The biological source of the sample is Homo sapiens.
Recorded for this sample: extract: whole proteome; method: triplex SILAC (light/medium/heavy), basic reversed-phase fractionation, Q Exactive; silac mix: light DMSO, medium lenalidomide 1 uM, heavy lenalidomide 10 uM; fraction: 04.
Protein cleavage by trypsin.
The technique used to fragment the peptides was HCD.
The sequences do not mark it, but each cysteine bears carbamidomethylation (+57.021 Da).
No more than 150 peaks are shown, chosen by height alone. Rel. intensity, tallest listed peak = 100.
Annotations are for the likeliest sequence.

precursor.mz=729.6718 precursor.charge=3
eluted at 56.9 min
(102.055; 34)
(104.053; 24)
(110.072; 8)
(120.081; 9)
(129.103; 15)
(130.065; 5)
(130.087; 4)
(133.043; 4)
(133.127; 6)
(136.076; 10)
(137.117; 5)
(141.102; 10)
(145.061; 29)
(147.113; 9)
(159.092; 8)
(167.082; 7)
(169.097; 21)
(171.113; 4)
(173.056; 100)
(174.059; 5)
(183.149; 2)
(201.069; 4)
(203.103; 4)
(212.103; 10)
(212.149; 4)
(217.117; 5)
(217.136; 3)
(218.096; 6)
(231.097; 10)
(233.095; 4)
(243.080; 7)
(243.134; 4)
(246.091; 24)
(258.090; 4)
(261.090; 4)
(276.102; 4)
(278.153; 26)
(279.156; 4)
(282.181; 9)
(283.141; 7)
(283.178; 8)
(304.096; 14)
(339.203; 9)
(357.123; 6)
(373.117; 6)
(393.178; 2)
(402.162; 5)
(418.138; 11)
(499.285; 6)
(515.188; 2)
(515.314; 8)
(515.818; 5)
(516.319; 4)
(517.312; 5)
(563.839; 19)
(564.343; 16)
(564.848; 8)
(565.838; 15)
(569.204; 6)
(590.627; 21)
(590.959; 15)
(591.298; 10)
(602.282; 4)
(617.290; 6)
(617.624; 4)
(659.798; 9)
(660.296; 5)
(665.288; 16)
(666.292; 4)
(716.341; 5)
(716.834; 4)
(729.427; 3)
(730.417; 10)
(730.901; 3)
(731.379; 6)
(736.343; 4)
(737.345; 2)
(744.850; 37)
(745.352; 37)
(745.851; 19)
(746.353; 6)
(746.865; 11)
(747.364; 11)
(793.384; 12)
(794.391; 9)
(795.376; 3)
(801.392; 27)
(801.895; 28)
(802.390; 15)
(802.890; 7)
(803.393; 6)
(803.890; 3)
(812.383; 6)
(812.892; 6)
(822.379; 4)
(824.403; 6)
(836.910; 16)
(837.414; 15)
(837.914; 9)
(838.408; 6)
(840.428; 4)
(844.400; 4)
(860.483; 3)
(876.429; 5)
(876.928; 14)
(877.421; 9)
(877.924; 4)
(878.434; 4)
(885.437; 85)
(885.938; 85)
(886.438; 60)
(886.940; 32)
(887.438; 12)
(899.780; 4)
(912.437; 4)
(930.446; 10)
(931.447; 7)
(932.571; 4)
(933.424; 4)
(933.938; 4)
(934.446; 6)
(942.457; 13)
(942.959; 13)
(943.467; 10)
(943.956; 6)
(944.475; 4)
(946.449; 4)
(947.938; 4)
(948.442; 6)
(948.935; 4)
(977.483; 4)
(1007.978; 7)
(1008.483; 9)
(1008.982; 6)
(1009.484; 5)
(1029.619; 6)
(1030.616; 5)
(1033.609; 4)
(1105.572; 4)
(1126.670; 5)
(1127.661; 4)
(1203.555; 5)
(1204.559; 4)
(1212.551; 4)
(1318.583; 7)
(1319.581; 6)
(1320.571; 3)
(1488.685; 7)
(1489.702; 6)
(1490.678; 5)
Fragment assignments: 147.113 y1, 278.153 y2, 393.178 y3, 665.288 y6, 793.384 y7, 930.446 y8, 1203.555 y10, 602.282 y10²⁺, 1318.583 y11, 659.798 y11²⁺, 716.341 y12²⁺, 1488.685 y13, 744.850 y13²⁺, 801.392 y14²⁺, 836.910 y15²⁺, 885.437 y16²⁺, 590.627 y16³⁺, 942.457 y17²⁺, 1007.978 y18²⁺, 173.056 b1, 304.096 b2, 418.138 b3, 515.188 b4, 129.103 y1-H2O, 130.087 y1-NH3, 912.437 y8-H2O, 736.343 y13-NH3²⁺, 876.429 y16-H2O²⁺, 876.928 y16-NH3²⁺, 933.938 y17-NH3²⁺, 569.204 b5-NH3, 145.061 a1, 276.102 a2, 141.102 int PA-CO, 169.097 int PA, 171.113 int LG, 212.103 int NP, 218.096 int MN-CO, 246.091 int MN, 282.181 int PAL, 283.141 int NPA, 339.203 int PALG, 102.055 Imm-E, 104.053 Imm-M, 110.072 Imm-H, 133.043 Imm-C(cam), 174.059 b1 iso1, 279.156 y2 iso1, 590.959 y16³⁺ iso1, 591.298 y16³⁺ iso2, 660.296 y11²⁺ iso1, 666.292 y6 iso1, 745.352 y13²⁺ iso1, 745.851 y13²⁺ iso2, 746.353 y13²⁺ iso3, 794.391 y7 iso1, 801.895 y14²⁺ iso1, 802.390 y14²⁺ iso2, 802.890 y14²⁺ iso3, 837.414 y15²⁺ iso1, 837.914 y15²⁺ iso2, 838.408 y15²⁺ iso3, 885.938 y16²⁺ iso1, 886.438 y16²⁺ iso2, 886.940 y16²⁺ iso3, 931.447 y8 iso1, 934.446 y17-NH3²⁺ iso1, 942.959 y17²⁺ iso1, 943.467 y17²⁺ iso2, 1008.483 y18²⁺ iso1, 1008.982 y18²⁺ iso2, 1009.484 y18²⁺ iso3, 1204.559 y10 iso1, 1319.581 y11 iso1
Proposed sequence: (carb)-EMNPALGIDCLHKGTNDMK (99%)
Chemical formula: C89H147N27O31S3; Calculated mass: 2185.9918 Da; Precursor mass error: +0.8 ppm; Bond coverage: 15 of 18; Species: Homo sapiens; Observed mass: 2185.994 Da